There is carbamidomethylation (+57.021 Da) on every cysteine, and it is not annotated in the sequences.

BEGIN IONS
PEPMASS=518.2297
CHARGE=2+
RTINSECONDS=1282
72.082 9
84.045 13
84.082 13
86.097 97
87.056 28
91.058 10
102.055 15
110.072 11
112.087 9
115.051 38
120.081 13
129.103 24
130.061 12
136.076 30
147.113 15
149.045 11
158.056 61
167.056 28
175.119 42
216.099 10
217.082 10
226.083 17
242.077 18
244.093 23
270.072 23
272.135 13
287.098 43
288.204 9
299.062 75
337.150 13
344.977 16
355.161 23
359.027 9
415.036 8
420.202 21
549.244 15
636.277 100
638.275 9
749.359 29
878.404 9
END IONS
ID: (carb)-NEISEMNR [99%]
Molecular formula: C39H66N14O17S
Calculated mass: 1034.4451 Da
Precursor mass error: -0.3 ppm
Share of listed intensity explained: 56%
Protein match: Keratin, type II cytoskeletal 7 (KRT7, P08729)
Residues: 306-313
Observed mass: 1034.445 Da
Identified fragments:
175.119 y1 +R
420.202 y3 +MN
549.244 y4 +E
636.277 y5 +S
749.359 y6 +I
878.404 y7 +E
158.056 b1 +(carb)-N
287.098 b2 +E
272.135 y2-NH3
270.072 b2-NH3
130.061 a1
217.082 int. SE
84.045 Imm-E-H2O
86.097 Imm-L/I
87.056 Imm-N
102.055 Imm-E
112.087 Imm-R-NH3

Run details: Source species: Homo sapiens. Recorded for this sample: material: lung tissue; clinical group: adjacent non-tumor lung; method: label-free LC-MS/MS, Q Exactive, basic reversed-phase fractionation; fraction: bRPLC fraction 11. The digest was prepared with trypsin. Which fragmentation method? HCD.